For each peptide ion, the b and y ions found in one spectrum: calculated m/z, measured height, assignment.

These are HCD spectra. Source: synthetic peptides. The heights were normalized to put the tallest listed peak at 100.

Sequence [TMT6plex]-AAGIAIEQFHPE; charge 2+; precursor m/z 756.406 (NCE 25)
148.0604 [2] "y1",
245.1132 [26] "y2",
301.2073 [2] "b1",
372.2444 [2] "b2",
382.1721 [11] "y3",
529.2405 [3] "y4",
542.3500 [4] "b4",
613.3871 [6] "b5",
634.3535 [100] "b10^2",
657.2991 [3] "y5",
682.8798 [8] "b11^2",
726.4711 [8] "b6",
855.5137 [8] "b7",
983.5723 [11] "b8",
1130.6407 [22] "b9",
1267.6996 [7] "b10"

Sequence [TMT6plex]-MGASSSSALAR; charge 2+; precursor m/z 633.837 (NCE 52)
175.1190 [100] "y1",
246.1561 [12] "y2",
359.2401 [5] "y3",
361.2107 [27] "b1",
418.2321 [30] "b2",
430.2773 [6] "y4",
489.2693 [39] "b3",
517.3093 [3] "y5",
576.3013 [29] "b4",
604.3413 [3] "y6",
663.3333 [18] "b5",
691.3734 [2] "y7",
750.3654 [18] "b6",
778.4053 [3] "y8",
837.3974 [16] "b7",
906.4639 [4] "y10",
908.4345 [3] "b8"

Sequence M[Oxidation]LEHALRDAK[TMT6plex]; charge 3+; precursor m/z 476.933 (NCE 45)
261.1267 [12] "b2",
359.7241 [13] "y4^2",
376.2757 [97] "y1",
390.1693 [33] "b3",
416.2661 [28] "y5^2",
447.3128 [98] "y2",
451.7847 [100] "y6^2",
520.3141 [63] "y7^2",
562.3398 [77] "y3",
584.8354 [33] "y8^2",
641.3774 [10] "y9^2"

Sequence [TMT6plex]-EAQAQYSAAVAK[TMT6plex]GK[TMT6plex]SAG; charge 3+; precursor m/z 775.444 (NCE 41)
359.2128 [85] "b1",
430.2499 [58] "b2",
503.3265 [10] "y6^2",
538.8450 [15] "y7^2",
558.3085 [100] "b3",
588.3793 [12] "y8^2",
591.3663 [12] "y4",
623.8978 [10] "y9^2",
629.3456 [59] "b4",
648.3878 [46] "y5",
659.4164 [6] "y10^2",
702.9324 [8] "y11^2",
757.4042 [67] "b5",
784.4641 [5] "y12^2",
838.9722 [4] "b12^2",
867.4830 [3] "b13^2",
884.0119 [5] "y14^2",
983.5598 [2] "y16^2",
1005.6457 [13] "y6",
1007.4995 [12] "b7",
1076.6829 [22] "y7",
1078.5366 [10] "b8",
1149.5737 [15] "b9",
1175.7512 [12] "y8",
1246.7883 [10] "y9",
1248.6422 [7] "b10",
1317.8254 [4] "y10",
1319.6793 [3] "b11",
1404.8575 [6] "y11",
1567.9208 [4] "y12"

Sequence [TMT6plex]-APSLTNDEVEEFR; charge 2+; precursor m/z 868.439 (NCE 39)
175.1190 [35] "y1",
301.2073 [100] "b1",
322.1874 [62] "y2",
398.2601 [4] "b2",
451.2299 [23] "y3",
485.2921 [12] "b3",
580.2725 [8] "y4",
598.3762 [19] "b4",
679.3409 [19] "y5",
699.4238 [8] "b5",
718.3386 [3] "y12^2",
808.3835 [49] "y6",
813.4668 [5] "b6",
923.4105 [7] "y7",
928.4937 [21] "b7",
1037.4534 [9] "y8",
1057.5364 [19] "b8",
1138.5011 [15] "y9",
1156.6047 [5] "b9",
1251.5852 [4] "y10",
1285.6473 [3] "b10",
1338.6172 [8] "y11",
1414.6899 [4] "b11",
1435.6699 [40] "y12"

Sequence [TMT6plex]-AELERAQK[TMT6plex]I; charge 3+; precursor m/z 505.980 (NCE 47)
132.1019 [3] "y1",
301.2073 [29] "b1",
414.7425 [12] "b5^2",
422.7820 [11] "y5^2",
430.2499 [100] "b2",
487.3032 [8] "y6^2",
489.3598 [32] "y2",
514.2903 [3] "b7^2",
543.3340 [51] "b3",
543.8453 [8] "y7^2",
608.3666 [3] "y8^2",
617.4184 [17] "y3",
672.3766 [37] "b4",
688.4555 [24] "y4",
899.5148 [3] "b6",
1027.5734 [3] "b7"

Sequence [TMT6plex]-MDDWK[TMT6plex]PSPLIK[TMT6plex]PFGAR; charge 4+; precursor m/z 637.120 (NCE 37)
175.1190 [30] "y1",
246.1561 [1] "y2",
303.1775 [3] "y3",
361.2107 [7] "b1",
450.2459 [2] "y4",
452.7820 [5] "y6^2",
476.2376 [25] "b2",
509.3240 [5] "y7^2",
547.2987 [29] "y5",
565.8660 [2] "y8^2",
567.8045 [66] "b5^2",
590.3782 [8] "y12^3",
591.2646 [87] "b3",
614.3924 [32] "y9^2",
616.3309 [3] "b6^2",
652.4047 [100] "y13^3",
657.9084 [8] "y10^2",
659.8469 [15] "b7^2",
667.0600 [41] "b11^3",
690.7470 [20] "y14^3",
706.4348 [52] "y11^2",
729.0893 [6] "y15^3",
748.4337 [4] "b13^3",
764.9153 [9] "b9^2",
767.4409 [7] "b14^3",
777.3439 [5] "b4",
791.1199 [18] "b15^3",
821.4574 [4] "b10^2",
885.0637 [1] "y12^2",
904.5566 [5] "y6",
1017.6407 [4] "y7",
1134.6018 [1] "b5",
1227.7775 [5] "y9",
1314.8096 [2] "y10",
1411.8623 [8] "y11"

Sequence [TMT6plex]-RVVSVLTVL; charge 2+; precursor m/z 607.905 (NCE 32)
132.1019 [3] "y1",
231.1703 [16] "y2",
332.2180 [2] "y3",
336.2237 [2] "b4^2",
385.7579 [8] "b5^2",
442.3000 [28] "b6^2",
492.8238 [100] "b7^2",
542.3580 [54] "b8^2",
584.4081 [1] "b3",
671.4402 [1] "b4",
770.5086 [5] "b5",
883.5927 [10] "b6",
984.6403 [14] "b7",
1083.7087 [2] "b8"